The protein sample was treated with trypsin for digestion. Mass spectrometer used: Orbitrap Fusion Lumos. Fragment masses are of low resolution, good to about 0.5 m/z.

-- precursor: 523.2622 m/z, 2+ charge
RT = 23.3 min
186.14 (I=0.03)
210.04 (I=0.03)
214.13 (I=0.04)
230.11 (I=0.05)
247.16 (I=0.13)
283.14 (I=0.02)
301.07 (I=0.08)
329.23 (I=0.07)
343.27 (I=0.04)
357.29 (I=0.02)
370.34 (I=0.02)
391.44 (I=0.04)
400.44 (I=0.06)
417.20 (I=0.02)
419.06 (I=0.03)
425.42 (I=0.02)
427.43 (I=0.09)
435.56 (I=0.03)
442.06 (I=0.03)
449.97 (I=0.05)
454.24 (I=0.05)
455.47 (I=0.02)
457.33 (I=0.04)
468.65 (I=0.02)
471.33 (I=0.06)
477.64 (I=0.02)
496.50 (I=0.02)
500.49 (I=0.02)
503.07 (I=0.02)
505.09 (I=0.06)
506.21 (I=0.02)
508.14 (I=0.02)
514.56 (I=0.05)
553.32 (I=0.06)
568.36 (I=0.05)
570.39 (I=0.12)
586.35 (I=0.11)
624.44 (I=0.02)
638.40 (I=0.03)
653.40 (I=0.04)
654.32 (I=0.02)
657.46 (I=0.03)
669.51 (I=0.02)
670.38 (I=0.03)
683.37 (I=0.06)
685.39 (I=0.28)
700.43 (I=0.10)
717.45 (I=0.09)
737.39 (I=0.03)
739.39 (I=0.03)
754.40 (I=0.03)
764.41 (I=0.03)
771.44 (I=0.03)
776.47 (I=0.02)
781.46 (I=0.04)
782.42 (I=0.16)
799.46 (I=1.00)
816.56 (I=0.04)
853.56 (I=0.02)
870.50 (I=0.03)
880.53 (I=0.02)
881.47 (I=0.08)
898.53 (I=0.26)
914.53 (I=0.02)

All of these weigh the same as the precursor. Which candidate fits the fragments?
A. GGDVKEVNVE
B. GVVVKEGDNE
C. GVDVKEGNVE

Choice A, GGDVKEVNVE.

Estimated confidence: 0.99
Peak identities: {"247.16": "y2 +VE", "717.45": "y6", "816.56": "y7 +V", "230.11": "b3 +GGD", "329.23": "b4 +V", "457.33": "b5 +K", "586.35": "b6 +E", "685.39": "b7 +V", "799.46": "b8 +N", "898.53": "b9 +V", "700.43": "y6-NH3", "914.53": "y8-NH3", "568.36": "b6-H2O", "781.46": "b8-H2O", "782.42": "b8-NH3", "880.53": "b9-H2O", "881.47": "b9-NH3", "301.07": "a4", "657.46": "a7", "771.44": "a8", "870.50": "a9"}